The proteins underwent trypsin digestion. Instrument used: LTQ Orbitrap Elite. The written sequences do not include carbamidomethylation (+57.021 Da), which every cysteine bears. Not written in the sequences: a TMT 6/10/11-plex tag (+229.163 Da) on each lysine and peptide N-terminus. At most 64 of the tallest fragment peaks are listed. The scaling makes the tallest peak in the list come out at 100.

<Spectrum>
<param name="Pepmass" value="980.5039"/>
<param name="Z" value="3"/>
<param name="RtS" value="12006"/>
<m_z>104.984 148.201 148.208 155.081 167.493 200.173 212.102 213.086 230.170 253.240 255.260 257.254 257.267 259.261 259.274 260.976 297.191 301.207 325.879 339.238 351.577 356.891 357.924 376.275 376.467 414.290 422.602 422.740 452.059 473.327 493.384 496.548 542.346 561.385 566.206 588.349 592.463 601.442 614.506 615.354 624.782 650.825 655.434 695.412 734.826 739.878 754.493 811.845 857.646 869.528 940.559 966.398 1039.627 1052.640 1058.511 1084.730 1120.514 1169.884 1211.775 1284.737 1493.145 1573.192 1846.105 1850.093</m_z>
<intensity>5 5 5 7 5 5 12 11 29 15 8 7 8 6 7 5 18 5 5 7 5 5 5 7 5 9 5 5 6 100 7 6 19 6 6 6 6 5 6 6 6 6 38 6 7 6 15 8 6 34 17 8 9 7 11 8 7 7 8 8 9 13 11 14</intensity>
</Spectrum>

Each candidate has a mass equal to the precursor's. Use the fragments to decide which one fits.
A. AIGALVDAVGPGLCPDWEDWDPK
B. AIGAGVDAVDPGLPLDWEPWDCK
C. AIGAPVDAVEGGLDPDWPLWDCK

Final answer: A, AIGALVDAVGPGLCPDWEDWDPK.

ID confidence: almost certain, 99%
Explained peaks: 473.327 y2+; 655.434 b5+; 869.528 b7+; 230.170 tag ion; 542.346 b4+; 940.559 b8+; 754.493 b6+; 212.102 int(GPG); 1039.627 b9+; 414.290 b2+; 376.275 y1+; 588.349 y3+; 301.207 b1+